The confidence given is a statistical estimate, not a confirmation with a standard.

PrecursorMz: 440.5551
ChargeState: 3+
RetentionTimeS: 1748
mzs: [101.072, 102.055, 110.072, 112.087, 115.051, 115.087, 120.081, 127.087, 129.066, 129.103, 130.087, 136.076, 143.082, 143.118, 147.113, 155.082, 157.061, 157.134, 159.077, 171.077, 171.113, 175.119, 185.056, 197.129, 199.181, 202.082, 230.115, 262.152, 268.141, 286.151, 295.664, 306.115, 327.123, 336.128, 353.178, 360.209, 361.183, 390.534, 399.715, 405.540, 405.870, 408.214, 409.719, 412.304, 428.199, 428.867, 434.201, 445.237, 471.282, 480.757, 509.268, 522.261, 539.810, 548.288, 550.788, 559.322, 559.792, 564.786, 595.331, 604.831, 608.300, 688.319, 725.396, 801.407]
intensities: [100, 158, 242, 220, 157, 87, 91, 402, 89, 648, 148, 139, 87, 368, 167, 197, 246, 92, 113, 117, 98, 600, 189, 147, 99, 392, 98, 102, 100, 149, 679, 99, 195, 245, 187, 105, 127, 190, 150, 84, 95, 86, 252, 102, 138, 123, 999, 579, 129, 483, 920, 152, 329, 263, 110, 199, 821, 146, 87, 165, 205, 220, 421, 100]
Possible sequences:
#1 SNTGAAIDQMRR, 99%
Modified residues: none; Precursor error: +1.7 ppm; Intensity explained: 41%; Bonds covered: 8 of 11; Protein: Collagen alpha-5(VI) chain (COL6A5, A8TX70); Position in protein: 312-323; Taxon: Homo sapiens; Precursor neutral mass: 1318.643 Da; Residues the ladder does not order: S1-N2, Q9-R11
Interpreted peaks: 509.268 [y9++] | 559.792 [y10++] | 295.664 [y4++] | 175.119 [y1+] | 445.237 [y7++] | 480.757 [y8++] | 202.082 [b2+] | 409.719 [y6++] | 688.319 [y5-NH3+] | 112.087 [R-NH3 immonium] | 608.300 [y11-NH3++] | 185.056 [b2-NH3+] | 353.178 [y5++] | 550.788 [y10-H2O++] | 801.407 [y6-NH3+] | 101.072 [Q immonium] | 230.115 [int(TGA)]

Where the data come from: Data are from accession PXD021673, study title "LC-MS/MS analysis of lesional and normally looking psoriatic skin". Origin (species): Homo sapiens. Conditions of this sample: material: healthy skin; clinical group: healthy volunteer. Protease used: trypsin. The spectra come from Q Exactive, and fragmentation was by HCD.